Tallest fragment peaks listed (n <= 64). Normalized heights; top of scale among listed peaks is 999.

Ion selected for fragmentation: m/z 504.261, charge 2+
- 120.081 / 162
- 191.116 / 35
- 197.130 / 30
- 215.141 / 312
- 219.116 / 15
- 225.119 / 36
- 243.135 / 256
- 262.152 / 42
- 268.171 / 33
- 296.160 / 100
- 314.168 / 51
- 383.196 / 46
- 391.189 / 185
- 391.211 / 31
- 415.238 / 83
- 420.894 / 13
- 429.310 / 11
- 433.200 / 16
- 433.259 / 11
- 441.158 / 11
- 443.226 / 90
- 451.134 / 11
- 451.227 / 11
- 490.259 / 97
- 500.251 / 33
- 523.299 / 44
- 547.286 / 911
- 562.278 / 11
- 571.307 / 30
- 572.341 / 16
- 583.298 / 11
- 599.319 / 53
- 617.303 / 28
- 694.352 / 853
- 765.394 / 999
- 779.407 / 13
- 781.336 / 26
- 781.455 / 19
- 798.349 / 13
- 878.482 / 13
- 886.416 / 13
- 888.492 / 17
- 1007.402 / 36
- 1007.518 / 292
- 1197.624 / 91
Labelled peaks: Imm-F (120.081) | a2 (215.141) | b2-H2O (225.119) | b2 (243.135) | y2 (262.152) | b3-H2O (296.160) | b3 (314.168) | y7²⁺ (383.196) | y3 (391.189) | b4-H2O (443.226) | y4 (490.259) | b5-H2O (500.251) | y5 (547.286) | b6-H2O (599.319) | y6 (694.352) | y7 (765.394) | y8 (878.482) | precursor (1007.518)
Proposed sequence: ELAFGVESR (0.99)
Chemical formula: C44H70N12O15
Monoisotopic mass: 1006.5084 Da
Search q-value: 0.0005
Precursor neutral mass: 1006.507 Da
Residues the ladder does not order: S8-R9

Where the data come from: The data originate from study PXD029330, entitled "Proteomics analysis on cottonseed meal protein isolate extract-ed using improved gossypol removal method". The origin of the sample is Gossypium hirsutum. Digestion of the proteins employed trypsin. These spectra were measured on TripleTOF 6600.